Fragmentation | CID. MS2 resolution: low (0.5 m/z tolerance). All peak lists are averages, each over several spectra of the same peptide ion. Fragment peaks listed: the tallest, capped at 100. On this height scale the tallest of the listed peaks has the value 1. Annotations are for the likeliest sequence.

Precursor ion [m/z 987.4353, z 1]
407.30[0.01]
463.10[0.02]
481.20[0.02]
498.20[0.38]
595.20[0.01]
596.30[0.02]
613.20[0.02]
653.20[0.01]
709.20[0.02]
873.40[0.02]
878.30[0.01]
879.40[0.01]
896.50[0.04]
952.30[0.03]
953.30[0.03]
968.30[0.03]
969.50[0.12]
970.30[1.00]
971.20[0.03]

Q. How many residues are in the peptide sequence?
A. The peptide is 7 residues long.

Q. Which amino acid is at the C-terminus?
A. R, arginine.

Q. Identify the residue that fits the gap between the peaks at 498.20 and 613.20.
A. The spacing comes out at 115.00. That corresponds to aspartate (D), residue mass 115.03.

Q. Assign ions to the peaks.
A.
* 498.20 = y3 +YC(cam)R
* 613.20 = y4 +D
* 969.50 = prec-H2O
* 970.30 = prec-NH3

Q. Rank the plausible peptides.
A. NFLDYC(cam)R (secure)

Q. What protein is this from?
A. Peptidyl-prolyl cis-trans isomerase B (ppiB, P23869), residues 26 to 32.

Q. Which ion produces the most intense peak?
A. The ion observed at m/z 970.30 is prec-NH3. It represents the whole peptide after loss of ammonia.

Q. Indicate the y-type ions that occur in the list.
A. y3 and y4.